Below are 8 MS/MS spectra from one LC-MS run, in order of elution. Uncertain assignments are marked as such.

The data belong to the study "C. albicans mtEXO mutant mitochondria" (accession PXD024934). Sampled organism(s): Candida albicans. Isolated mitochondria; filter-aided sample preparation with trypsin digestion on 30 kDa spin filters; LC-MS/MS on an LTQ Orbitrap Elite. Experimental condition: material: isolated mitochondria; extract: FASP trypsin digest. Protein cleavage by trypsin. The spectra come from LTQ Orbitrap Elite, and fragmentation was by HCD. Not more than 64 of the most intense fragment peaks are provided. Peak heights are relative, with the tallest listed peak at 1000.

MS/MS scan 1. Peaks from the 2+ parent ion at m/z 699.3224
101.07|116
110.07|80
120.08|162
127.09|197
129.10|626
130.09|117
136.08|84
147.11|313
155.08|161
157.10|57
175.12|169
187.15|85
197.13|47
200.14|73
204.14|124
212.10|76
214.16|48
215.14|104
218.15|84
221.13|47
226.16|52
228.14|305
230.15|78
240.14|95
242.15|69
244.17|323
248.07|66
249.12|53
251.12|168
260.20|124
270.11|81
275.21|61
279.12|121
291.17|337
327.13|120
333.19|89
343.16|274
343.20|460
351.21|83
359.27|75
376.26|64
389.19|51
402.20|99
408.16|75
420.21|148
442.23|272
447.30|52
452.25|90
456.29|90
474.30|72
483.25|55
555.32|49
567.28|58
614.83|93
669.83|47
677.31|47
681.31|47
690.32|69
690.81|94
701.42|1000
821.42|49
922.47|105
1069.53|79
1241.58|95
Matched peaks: no assignments
Possible identities: none found

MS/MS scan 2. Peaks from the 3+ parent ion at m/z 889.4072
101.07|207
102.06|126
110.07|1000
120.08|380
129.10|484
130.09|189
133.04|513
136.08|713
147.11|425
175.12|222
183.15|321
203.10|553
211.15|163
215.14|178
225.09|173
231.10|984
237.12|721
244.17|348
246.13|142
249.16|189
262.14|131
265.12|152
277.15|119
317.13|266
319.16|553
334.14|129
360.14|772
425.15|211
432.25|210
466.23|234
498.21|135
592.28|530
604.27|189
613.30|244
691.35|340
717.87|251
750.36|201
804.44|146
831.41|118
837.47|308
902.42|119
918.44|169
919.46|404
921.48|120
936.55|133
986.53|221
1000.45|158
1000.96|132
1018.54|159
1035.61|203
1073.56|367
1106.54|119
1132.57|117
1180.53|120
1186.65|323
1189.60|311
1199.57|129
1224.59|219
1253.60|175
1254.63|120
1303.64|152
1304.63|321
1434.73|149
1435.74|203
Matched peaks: 147.11 is y1 +K | 262.14 is y2 +D | 319.16 is y3 +G | 466.23 is y4 +F | 613.30 is y5 +F | 750.36 is y6 +H | 1106.54 is y9 +ENI | 1253.60 is y10 +F | 1000.45 is y16++ | 265.12 is b2 +TY | 425.15 is b3 +C(+57.02) | 902.42 is b7 | 129.10 is y1-H2O | 130.09 is y1-NH3 | 237.12 is a2 | 101.07 is imm Q | 102.06 is imm E | 110.07 is imm H | 120.08 is imm F | 133.04 is imm C(cam) | 136.08 is imm Y
Possible identities:
* TYC(+57.02)LQHVEDEHFENIHFFGDK as its M+1 isotope | very strong
Modified residues: carbamidomethylation on C3; Theoretical neutral mass: 2664.1703 Da; Source protein: Phosphomannomutase (PMM1, P31353)

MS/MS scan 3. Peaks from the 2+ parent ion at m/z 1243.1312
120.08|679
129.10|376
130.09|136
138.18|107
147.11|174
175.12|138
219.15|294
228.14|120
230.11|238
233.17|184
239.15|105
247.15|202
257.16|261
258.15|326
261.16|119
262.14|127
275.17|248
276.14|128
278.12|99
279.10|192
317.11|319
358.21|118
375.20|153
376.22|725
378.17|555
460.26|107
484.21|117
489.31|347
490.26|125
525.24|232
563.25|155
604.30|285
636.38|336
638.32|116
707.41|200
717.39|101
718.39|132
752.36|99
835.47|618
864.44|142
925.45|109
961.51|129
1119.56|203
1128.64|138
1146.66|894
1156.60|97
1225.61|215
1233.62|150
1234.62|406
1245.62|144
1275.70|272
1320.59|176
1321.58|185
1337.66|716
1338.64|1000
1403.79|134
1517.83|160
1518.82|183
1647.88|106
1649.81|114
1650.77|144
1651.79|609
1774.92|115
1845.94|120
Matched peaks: 147.11 is y1 +K | 275.17 is y2 +Q | 376.22 is y3 +T | 489.31 is y4 +L | 636.38 is y5 +F | 707.41 is y6 +A | 835.47 is y8 +GA | 1146.66 is y11 +PTI | 1275.70 is y12 +E | 1403.79 is y13 +K | 1517.83 is y14 +N | 1774.92 is y16 +QE | 961.51 is y17++ +F | 1119.56 is y20++ +SND | 247.15 is b2 +FV | 563.25 is b5 +SND | 1649.81 is b14 | 129.10 is y1-H2O | 130.09 is y1-NH3 | 257.16 is y2-H2O | 258.15 is y2-NH3 | 358.21 is y3-H2O | 1128.64 is y11-H2O | 1320.59 is b11-H2O | 1321.58 is b11-NH3 | 219.15 is a2 | 1233.62 is p-H2O++ | 230.11 is internal TQ | 233.17 is internal FL-CO | 261.16 is internal FL | 276.14 is internal FQ | 317.11 is internal SND | 120.08 is imm F
Possible identities:
* FVSNDFQENKEPTIGAAFLTQK as its M+1 isotope | very strong
Modified residues: none; Theoretical neutral mass: 2483.2333 Da; Source protein: Rab family GTPase (VPS21, Q59X89)

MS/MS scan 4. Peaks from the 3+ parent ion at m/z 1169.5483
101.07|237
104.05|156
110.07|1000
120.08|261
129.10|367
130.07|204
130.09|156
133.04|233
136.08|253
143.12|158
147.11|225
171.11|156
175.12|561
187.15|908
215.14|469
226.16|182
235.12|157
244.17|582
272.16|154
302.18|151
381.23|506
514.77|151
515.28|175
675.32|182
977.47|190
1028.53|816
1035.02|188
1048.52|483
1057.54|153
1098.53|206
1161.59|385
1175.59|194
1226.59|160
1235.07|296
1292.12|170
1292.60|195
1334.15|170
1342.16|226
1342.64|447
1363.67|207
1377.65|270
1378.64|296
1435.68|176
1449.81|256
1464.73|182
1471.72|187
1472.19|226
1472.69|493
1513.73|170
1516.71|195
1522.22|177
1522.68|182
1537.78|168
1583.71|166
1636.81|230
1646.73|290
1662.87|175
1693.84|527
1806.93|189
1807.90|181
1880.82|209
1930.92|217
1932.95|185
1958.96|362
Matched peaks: 175.12 is y1 +R | 1028.53 is y8 | 514.77 is y8++ | 1175.59 is y9 +F | 1363.67 is y11 +ST | 1464.73 is y12 +T | 1636.81 is y14 +AT | 1693.84 is y15 +G | 1806.93 is y16 +I | 1235.07 is y22++ | 1342.16 is y24++ +TI | 1377.65 is y25++ +A | 1522.22 is y28++ +TGM | 215.14 is b2 +TL | 302.18 is b3 +S | 1513.73 is y28-NH3++ | 187.15 is a2 | 101.07 is imm Q | 104.05 is imm M | 110.07 is imm H | 120.08 is imm F | 133.04 is imm C(cam) | 136.08 is imm Y | 515.28 is y8++ 13C
Possible identities:
* TLSC(+57.02)TGMATIC(+57.02)NMGAEIGATTSTFPYQEAHKR as its M+2 isotope | strong
Modified residues: carbamidomethylation on C4 and carbamidomethylation on C11; Theoretical neutral mass: 3503.5942 Da; Source protein: Aconitate hydratase, mitochondrial (ACO2, A0A1D8PT27)

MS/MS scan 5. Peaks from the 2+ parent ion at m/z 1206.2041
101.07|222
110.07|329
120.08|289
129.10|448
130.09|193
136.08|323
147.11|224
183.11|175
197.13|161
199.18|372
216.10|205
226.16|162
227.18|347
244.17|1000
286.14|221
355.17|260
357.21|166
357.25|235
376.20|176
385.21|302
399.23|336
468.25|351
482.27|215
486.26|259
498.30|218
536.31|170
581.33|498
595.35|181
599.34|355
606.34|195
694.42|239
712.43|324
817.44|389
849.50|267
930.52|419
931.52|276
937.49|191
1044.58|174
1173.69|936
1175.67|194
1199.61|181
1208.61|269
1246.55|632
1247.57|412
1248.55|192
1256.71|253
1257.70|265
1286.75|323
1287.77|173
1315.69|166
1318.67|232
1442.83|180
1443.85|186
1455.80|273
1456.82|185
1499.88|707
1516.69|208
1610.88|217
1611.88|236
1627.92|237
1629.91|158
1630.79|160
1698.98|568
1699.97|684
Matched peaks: 147.11 is y1 +K | 244.17 is y2 +P | 357.25 is y3 +L | 849.50 is y7 | 1173.69 is y10 +PNI | 1286.75 is y11 +L | 1442.83 is y13 +GV | 1499.88 is y14 +G | 1627.92 is y15 +Q | 227.18 is b2 +LL | 399.23 is b4 +GD | 498.30 is b5 +V | 599.34 is b6 +T | 712.43 is b7 +I | 1698.98 is b17 | 129.10 is y1-H2O | 130.09 is y1-NH3 | 226.16 is y2-H2O | 1610.88 is y15-NH3 | 581.33 is b6-H2O | 694.42 is b7-H2O | 199.18 is a2 | 286.14 is internal LGD | 385.21 is internal LGDV | 101.07 is imm Q | 110.07 is imm H | 1443.85 is y13 13C | 1611.88 is y15-NH3 13C | 1699.97 is b17 13C
Possible identities:
* LLGDVTIAQGGVLPNIHQNLLPK as its M+1 isotope | very strong
Modified residues: none; Theoretical neutral mass: 2409.3744 Da; Source protein: Histone H2A.1 (HTA1, Q59SU5)

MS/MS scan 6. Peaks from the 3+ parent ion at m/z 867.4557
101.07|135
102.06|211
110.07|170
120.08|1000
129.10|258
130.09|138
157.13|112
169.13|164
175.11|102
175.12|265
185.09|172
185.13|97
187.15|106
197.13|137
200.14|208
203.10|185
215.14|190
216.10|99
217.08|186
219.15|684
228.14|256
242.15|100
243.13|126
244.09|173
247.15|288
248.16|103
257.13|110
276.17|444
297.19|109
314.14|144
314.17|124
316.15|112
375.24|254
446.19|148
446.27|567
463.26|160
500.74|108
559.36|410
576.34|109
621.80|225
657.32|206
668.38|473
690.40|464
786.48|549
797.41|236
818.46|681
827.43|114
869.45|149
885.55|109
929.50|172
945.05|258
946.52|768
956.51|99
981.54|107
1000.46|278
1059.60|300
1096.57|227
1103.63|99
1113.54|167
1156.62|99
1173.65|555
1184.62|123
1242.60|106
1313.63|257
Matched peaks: 175.12 is y1 +R | 276.17 is y2 +T | 375.24 is y3 +V | 446.27 is y4 +A | 559.36 is y5 +I | 690.40 is y6 +M | 818.46 is y7 +Q | 946.52 is y8 +Q | 1059.60 is y9 +L | 1173.65 is y10 +N | 929.50 is y16++ | 203.10 is b2 +TT | 446.19 is b4 +EN | 1000.46 is b9 | 500.74 is b9++ | 1113.54 is b10 +I | 1242.60 is b11 +E | 621.80 is b11++ | 1313.63 is b12 +A | 657.32 is b12++ | 827.43 is b15++ +INL | 1156.62 is y10-NH3 | 185.09 is b2-H2O | 314.14 is b3-H2O | 175.11 is a2 | 157.13 is internal AI-CO | 185.13 is internal AI | 200.14 is internal AK | 215.14 is internal EI-CO | 216.10 is internal EN-CO | 228.14 is internal IN | 242.15 is internal LQ | 243.13 is internal EI | 244.09 is internal EN | 257.13 is internal QQ | 297.19 is internal PAK | 314.17 is internal IEA | 101.07 is imm Q | 102.06 is imm E
Possible identities:
* TTENPAKEEIEAINLQQMIAVTR as its M+1 isotope | very strong
Modified residues: none; Theoretical neutral mass: 2598.3323 Da; Source protein: Oxysterol-binding protein (OSH4, A0A1D8PHG1)

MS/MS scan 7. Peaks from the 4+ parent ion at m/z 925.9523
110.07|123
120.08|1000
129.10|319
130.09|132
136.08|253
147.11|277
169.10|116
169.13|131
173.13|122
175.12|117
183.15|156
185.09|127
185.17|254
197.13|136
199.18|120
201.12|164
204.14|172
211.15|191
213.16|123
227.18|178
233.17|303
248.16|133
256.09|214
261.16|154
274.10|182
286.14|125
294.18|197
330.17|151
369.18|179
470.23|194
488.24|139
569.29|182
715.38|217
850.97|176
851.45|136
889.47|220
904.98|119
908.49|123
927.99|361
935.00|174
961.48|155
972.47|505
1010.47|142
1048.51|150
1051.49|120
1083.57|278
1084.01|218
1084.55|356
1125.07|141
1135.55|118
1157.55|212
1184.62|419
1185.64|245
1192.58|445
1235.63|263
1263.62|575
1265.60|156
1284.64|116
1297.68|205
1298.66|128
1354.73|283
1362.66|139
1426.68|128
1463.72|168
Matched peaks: 147.11 is y1 +K | 204.14 is y2 +G | 715.38 is y6 | 972.47 is y8 +PC(+57.02) | 1192.58 is b11 | 1263.62 is b12 +A | 1010.47 is b20++ | 1084.01 is b21++ +F | 1157.55 is b22++ +F | 129.10 is y1-H2O | 130.09 is y1-NH3 | 488.24 is b4-H2O | 330.17 is b6-NH3++ | 1235.63 is a12 | 256.09 is internal TN(+0.98)G-H2O | 274.10 is internal TN(+0.98)G | 286.14 is internal LDG | 110.07 is imm H | 120.08 is imm F
Possible identities:
* HDRPGLLSMANAGPNTN(+0.98)GSQFFITTVPC(+57.02)PWLDGK as its M+1 isotope | weak
* HDRPGLLSMANAGPN(+0.98)TNGSQFFITTVPC(+57.02)PWLDGK as its M+1 isotope | very weak

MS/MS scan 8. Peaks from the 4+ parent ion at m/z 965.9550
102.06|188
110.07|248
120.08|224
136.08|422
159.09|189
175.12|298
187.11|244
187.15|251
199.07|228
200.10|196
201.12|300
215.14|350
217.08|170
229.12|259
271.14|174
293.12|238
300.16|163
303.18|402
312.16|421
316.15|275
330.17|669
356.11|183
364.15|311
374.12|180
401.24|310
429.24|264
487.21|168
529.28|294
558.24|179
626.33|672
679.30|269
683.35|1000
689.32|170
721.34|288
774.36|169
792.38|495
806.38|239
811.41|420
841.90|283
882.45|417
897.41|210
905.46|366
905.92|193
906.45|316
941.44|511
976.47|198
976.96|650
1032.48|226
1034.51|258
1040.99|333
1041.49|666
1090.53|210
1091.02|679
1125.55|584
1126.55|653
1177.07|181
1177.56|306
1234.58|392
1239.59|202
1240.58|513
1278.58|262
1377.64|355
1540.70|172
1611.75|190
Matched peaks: 175.12 is y1 +R | 303.18 is y2 +Q | 529.28 is y4 +PE | 626.33 is y5 +P | 683.35 is y6 +G | 811.41 is y7 +Q | 882.45 is y8 +A | 1125.55 is y10 +GW | 1240.58 is y11 +N(+0.98) | 1377.64 is y12 +H | 689.32 is y12++ | 1540.70 is y13 +Y | 1611.75 is y14 +A | 806.38 is y14++ | 841.90 is y15++ +A | 905.92 is y16++ +Q | 941.44 is y17++ +A | 976.96 is y18++ +A | 1041.49 is y19++ +E | 1091.02 is y20++ +V | 1126.55 is y21++ +A | 1177.07 is y22++ +T | 1234.58 is y23++ +D | 215.14 is b2 +IT | 330.17 is b3 +D | 429.24 is b4 +V | 721.34 is b6 +YE | 792.38 is b7 +A | 905.46 is b8 +L | 1034.51 is b9 +E | 1278.58 is b11 +ED | 897.41 is y16-NH3++ | 1032.48 is y19-H2O++ | 312.16 is b3-H2O | 774.36 is b7-H2O | 187.15 is a2 | 401.24 is a4 | 199.07 is internal TD-H2O | 200.10 is internal AQ | 201.12 is internal DI-CO | 217.08 is internal TD | 229.12 is internal DI | 271.14 is internal AAQ | 293.12 is internal YE | 300.16 is internal AVE | 316.15 is internal TDV | 356.11 is internal EED-H2O | 364.15 is internal YEA | 374.12 is internal EED | 487.21 is internal LEED | 102.06 is imm E | 110.07 is imm H | 136.08 is imm Y | 159.09 is imm W | 1177.56 is y22++ 13C
Possible identities:
* ITDVYEALEEDIDTAVEAAQAAYHN(+0.98)GWAQGPPEQR as its M+2 isotope | strong
Modified residues: deamidation on N25; Theoretical neutral mass: 3857.7657 Da; Source protein: Aldehyde dehydrogenase (NAD(P)(+)) (ALD5, A0A1D8PGT5)